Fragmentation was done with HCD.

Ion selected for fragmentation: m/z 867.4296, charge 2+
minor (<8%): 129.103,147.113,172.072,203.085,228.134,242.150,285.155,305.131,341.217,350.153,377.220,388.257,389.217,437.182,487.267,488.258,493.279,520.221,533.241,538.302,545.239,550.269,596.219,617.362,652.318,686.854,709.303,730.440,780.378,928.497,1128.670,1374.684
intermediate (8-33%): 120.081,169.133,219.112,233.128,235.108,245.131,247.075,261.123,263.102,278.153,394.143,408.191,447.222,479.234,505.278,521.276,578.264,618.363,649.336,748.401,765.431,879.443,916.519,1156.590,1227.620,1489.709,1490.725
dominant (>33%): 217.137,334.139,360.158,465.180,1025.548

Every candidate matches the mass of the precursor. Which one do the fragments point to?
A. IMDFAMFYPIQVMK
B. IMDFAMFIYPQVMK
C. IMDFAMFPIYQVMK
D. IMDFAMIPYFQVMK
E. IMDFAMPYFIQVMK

Answer: E
Matching b and y ions: 14 for A, 13 for B, 13 for C, 13 for D and 16 for E.

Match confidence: 0.99
Ion assignments: 1025.548: y8 | 217.137: a2 | 360.158: b3 | 334.139: internal DFA | 465.180: internal MDFA | 1156.590: y9 | 408.191: internal PYF | 649.336: internal PYFIQ | 748.401: y6-NH3 | 505.278: y4 | 245.131: b2 | 394.143: internal MDF | 1227.620: y10 | 521.276: internal PYFI | 263.102: internal DF | 618.363: y5 | 261.123: y2-NH3 | 1489.709: y12 | 120.081: imm(F) | 247.075: internal MD | 578.264: b5 | 219.112: internal FA | 765.431: y6 | 278.153: y2 | 235.108: internal DF-CO | 377.220: y3 | 1374.684: y11 | 350.153: internal FAM | 147.113: y1 | 488.258: y4-NH3 | 550.269: a5 | 129.103: y1-H2O | 928.497: y7 | 487.267: y4-H2O | 242.150: internal IQ | 228.134: internal QV | 341.217: internal IQV | 709.303: b6 | 389.217: internal FIQ | 203.085: internal AM
Apparently also in the isolation window: NGLAGPLHGLANQEVLVWLTQLQK (3+), giving 172.072: b2 | 285.155: b3 | 388.257: y3 | 617.362: y5 | 730.440: y6 | 916.519: y7 | 1128.670: y9